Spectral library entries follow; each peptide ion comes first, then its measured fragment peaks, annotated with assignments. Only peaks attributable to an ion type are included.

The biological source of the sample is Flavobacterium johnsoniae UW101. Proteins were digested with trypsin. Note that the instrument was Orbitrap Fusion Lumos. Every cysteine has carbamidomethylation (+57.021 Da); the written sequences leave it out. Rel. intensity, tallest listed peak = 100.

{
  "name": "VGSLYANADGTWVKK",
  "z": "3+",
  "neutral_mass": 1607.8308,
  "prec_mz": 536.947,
  "ions": [[1089.560, 100, "y10"], [1018.523, 97, "y9"], [136.075, 81, "Imm-Y"], [833.446, 67, "y7"], [904.483, 56, "y8"], [718.420, 53, "y6"], [240.133, 52, "internal-GSL-H2O"], [157.096, 49, "b2"], [173.127, 47, "internal-SL-CO"], [147.112, 45, "y1"], [275.206, 39, "y2"], [626.816, 33, "y11++"], [1252.621, 33, "y11"], [258.143, 27, "internal-GSL"], [201.122, 25, "internal-SL"], [244.128, 25, "b3"], [207.111, 24, "internal-YA-CO"], [545.286, 20, "y10++"], [1001.500, 20, "y9-NH3"], [235.106, 18, "internal-YA"], [560.352, 18, "y4"], [1072.535, 18, "y10-NH3"], [755.885, 18, "y14++ iso1"], [226.117, 17, "b3-H2O"], [186.086, 17, "internal-AN"], [349.149, 16, "internal-YAN"], [159.091, 15, "Imm-W"], [755.385, 15, "y14++"], [364.185, 14, "internal-SLY"], [228.169, 12, "internal-VK"], [746.381, 12, "y14-H2O++"], [374.275, 11, "y3"], [618.304, 10, "y11-NH3++"], [183.111, 10, "internal-SL-H2O"]]
}
Confidence: confident

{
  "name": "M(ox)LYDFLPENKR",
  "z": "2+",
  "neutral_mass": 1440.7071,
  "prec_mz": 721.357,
  "ions": [[643.350, 100, "y5"], [233.131, 79, "a2"], [903.500, 50, "y7"], [1181.588, 43, "y9"], [1018.528, 43, "y8"], [756.433, 31, "y6"], [261.125, 24, "b2"], [136.075, 17, "Imm-Y"], [175.118, 16, "y1"], [626.324, 14, "y5-NH3"], [417.255, 13, "y3"], [424.188, 12, "b3"], [469.240, 10, "internal-PENK"], [303.212, 9, "y2"], [279.097, 8, "internal-YD"], [1164.566, 8, "y9-NH3"], [197.127, 6, "b2-CH4SO"], [322.179, 6, "y5++"], [360.190, 5, "b3-CH4SO"]]
}
Confidence: confident

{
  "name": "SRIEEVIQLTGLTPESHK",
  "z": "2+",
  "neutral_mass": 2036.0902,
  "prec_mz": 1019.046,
  "ions": [[597.297, 100, "y5"], [1440.794, 74, "b13"], [1311.754, 72, "a12"], [955.514, 62, "b8"], [1412.802, 58, "a13"], [1226.662, 44, "b11"], [284.170, 44, "y2"], [1666.885, 39, "b15"], [1339.744, 39, "b12"], [371.202, 38, "y3"], [1422.794, 36, "y13"], [1639.904, 35, "a15 iso1"], [266.160, 34, "y2-H2O"], [615.307, 34, "b5"], [1040.607, 34, "a9"], [225.097, 30, "internal-SH"], [227.113, 30, "b2-NH3"], [1169.640, 30, "b10"], [827.459, 29, "b7"], [714.375, 28, "b6"], [1068.603, 28, "b9"], [486.265, 27, "b4"], [579.286, 24, "y5-H2O"], [697.350, 23, "b6-NH3"], [1753.911, 23, "b16"], [1638.890, 21, "a15"], [799.463, 16, "a7"], [197.102, 15, "internal-SH-CO"], [680.327, 13, "y6-H2O"]]
}
Confidence: confident

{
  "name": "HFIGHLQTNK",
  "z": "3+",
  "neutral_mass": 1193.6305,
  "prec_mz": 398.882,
  "ions": [[110.070, 100, "Imm-H"], [129.101, 33, "y1-H2O"], [455.237, 27, "b4"], [257.138, 26, "a2"], [592.296, 21, "b5"], [285.133, 21, "b2"], [296.652, 15, "b5++"], [120.080, 11, "Imm-F"], [308.170, 11, "internal-IGH"], [362.202, 11, "y3"], [147.112, 11, "y1"], [130.085, 11, "y1-NH3"], [564.301, 11, "a5"], [473.233, 10, "y4-NH3"], [380.206, 10, "b3-H2O"], [603.342, 9, "y5"], [417.222, 9, "b7++"], [797.422, 7, "y7"], [261.155, 7, "y2"], [705.379, 6, "b6"], [242.149, 6, "internal-LQ"], [427.242, 5, "a4"], [490.258, 5, "y4"], [472.249, 5, "y4-H2O"], [167.092, 5, "internal-GH-CO"], [353.194, 5, "b6++"], [195.086, 5, "internal-GH"], [370.704, 4, "y6++"], [677.384, 4, "a6"], [458.740, 4, "b8-H2O++"], [436.228, 3, "internal-GHLQ"], [244.128, 3, "y2-NH3"], [251.149, 3, "internal-HL"], [212.102, 3, "internal-QT-H2O"], [421.253, 3, "internal-IGHL"], [779.414, 3, "y7-H2O"], [574.286, 2, "b5-H2O"], [344.155, 2, "internal-QTN"], [230.112, 2, "internal-QT"], [223.154, 2, "internal-HL-CO"], [345.176, 2, "y3-NH3"]]
}
Confidence: confident